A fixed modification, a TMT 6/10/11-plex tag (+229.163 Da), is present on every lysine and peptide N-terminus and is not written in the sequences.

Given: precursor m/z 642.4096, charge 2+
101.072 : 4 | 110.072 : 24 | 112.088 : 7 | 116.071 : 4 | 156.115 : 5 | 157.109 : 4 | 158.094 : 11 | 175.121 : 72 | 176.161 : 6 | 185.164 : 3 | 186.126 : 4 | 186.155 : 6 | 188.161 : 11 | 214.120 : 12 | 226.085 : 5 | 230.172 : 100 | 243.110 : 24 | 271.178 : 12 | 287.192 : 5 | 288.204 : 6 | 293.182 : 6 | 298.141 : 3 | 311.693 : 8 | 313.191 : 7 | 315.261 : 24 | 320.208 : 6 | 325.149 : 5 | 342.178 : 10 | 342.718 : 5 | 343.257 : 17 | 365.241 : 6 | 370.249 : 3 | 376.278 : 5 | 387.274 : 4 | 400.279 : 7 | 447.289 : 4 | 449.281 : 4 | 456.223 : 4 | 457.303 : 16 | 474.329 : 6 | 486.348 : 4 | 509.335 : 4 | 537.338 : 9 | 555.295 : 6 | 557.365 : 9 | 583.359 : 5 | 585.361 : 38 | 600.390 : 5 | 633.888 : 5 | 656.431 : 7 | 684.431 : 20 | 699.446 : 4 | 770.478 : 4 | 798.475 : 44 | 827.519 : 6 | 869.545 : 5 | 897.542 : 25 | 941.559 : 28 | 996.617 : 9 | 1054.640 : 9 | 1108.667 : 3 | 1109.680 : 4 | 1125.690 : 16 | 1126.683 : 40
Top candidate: INQVNVVLR (prob. 99%)
Modifications: only the fixed ones | Molecular formula: C54[13C]4H103N16[15N]O15 | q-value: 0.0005
Fragment matches:
m/z 101.072: immonium Q
m/z 112.088: immonium R-NH3
m/z 157.109: y1-H2O
m/z 158.094: y1-NH3
m/z 175.121: y1
m/z 186.126: int. VN-CO
m/z 214.120: int. VN
m/z 230.172: cleaved tag
m/z 243.110: int. NQ
m/z 271.178: y2-NH3
m/z 288.204: y2
m/z 313.191: int. VNV
m/z 315.261: a1
m/z 342.178: int. NQV
m/z 343.257: b1
m/z 370.249: y3-NH3
m/z 387.274: y3
m/z 456.223: int. NQVN
m/z 457.303: b2
m/z 486.348: y4
m/z 557.365: a3
m/z 583.359: y5-NH3
m/z 585.361: b3
m/z 600.390: y5
m/z 633.888: precursor-NH3++
m/z 656.431: a4
m/z 684.431: b4
m/z 770.478: a5
m/z 798.475: b5
m/z 827.519: y7
m/z 869.545: a6
m/z 897.542: b6
m/z 941.559: y8
m/z 996.617: b7

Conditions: Proteins were digested with trypsin. Which fragmentation method? HCD.